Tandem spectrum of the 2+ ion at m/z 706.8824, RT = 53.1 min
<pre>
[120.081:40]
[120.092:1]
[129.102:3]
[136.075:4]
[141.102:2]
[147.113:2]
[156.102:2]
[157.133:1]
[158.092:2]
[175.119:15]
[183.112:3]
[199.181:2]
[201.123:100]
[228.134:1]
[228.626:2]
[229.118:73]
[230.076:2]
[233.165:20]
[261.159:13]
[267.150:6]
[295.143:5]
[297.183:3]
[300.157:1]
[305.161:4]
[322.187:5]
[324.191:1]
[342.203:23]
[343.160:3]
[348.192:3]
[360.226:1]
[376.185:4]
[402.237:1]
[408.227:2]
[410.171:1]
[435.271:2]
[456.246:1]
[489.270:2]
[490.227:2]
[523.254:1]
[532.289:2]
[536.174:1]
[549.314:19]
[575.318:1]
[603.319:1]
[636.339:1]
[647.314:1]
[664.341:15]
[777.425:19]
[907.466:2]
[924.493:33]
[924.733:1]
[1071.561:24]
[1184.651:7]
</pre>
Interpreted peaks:
  175.12 y_1
  322.19 y_2
  435.27 y_3
  549.31 y_4
  664.34 y_5
  777.43 y_6
  924.49 y_7
  1071.56 y_8
  1184.65 y_9
  229.12 b_2
  342.20 b_3
  489.27 b_4
  636.34 b_5
  158.09 y_1-NH3
  305.16 y_2-NH3
  532.29 y_4-NH3
  647.31 y_5-NH3
  907.47 y_7-NH3
  324.19 b_3-H2O
  201.12 a_2
  228.13 internal-NI
  230.08 internal-DN
  233.17 internal-LF-CO
  261.16 internal-LF
  267.15 internal-FF-CO
  295.14 internal-FF
  343.16 internal-IDN
  376.19 internal-FID
  408.23 internal-LFF
  456.25 internal-IDNI
  490.23 internal-FIDN
  523.25 internal-FFID
  120.08 imm F
Candidate: DILFFIDNIFR (firm, 99%)
Elemental formula: C69H101N15O17
Matched intensity: 92%
Cleavages seen: 9 of 10
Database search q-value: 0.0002
Neutral mass: 1411.750 Da

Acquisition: Digestion protease: trypsin. Peptides were fragmented with HCD and the spectra were recorded on Q Exactive HF.